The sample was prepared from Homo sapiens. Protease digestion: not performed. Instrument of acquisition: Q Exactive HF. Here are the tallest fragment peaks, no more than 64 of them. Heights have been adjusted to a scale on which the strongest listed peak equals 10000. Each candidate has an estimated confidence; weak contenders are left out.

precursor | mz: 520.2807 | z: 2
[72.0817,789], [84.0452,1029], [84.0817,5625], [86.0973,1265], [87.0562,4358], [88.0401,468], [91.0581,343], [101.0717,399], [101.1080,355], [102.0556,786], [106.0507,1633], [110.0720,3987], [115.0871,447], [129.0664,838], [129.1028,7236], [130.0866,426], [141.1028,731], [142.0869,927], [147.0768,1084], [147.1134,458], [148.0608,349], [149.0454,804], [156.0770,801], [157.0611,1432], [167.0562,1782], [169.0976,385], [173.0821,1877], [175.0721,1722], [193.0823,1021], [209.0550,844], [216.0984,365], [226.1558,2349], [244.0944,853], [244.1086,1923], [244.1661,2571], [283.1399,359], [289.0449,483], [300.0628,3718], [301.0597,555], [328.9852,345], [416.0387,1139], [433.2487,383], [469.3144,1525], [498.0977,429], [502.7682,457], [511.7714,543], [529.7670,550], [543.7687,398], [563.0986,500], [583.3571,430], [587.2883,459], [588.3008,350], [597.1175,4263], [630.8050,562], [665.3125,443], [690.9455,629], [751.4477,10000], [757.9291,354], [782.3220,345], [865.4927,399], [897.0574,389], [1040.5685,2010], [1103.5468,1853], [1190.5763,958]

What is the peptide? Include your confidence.
#1 SSNPANPKPK - firm

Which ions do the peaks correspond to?
* 751.45 = y7
* 129.10 = y1-H2O
* 84.08 = K-NH3 immonium
* 87.06 = N immonium
* 244.17 = y2
* 226.16 = y2-H2O
* 175.07 = b2
* 469.31 = y4
* 157.06 = b2-H2O
* 147.08 = a2
* 511.77 = prec-NH3 2+
* 147.11 = y1
* 583.36 = y5
* 130.09 = y1-NH3
* 865.49 = y8
* 433.25 = y8 2+
* 283.14 = internal NPA
* 101.11 = K immonium

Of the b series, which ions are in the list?
b2.

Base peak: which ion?
The peak at m/z 751.4477 comes from y7, that is, the last 7 residues (PANPKPK), charge 1+.

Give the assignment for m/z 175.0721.
The ion b2 gives the peak at m/z 175.0721; it corresponds to the first 2 residues (SS), charge 1+.

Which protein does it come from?
Endoplasmic reticulum metallopeptidase 1 (ERMP1, Q7Z2K6), residues 675 to 684.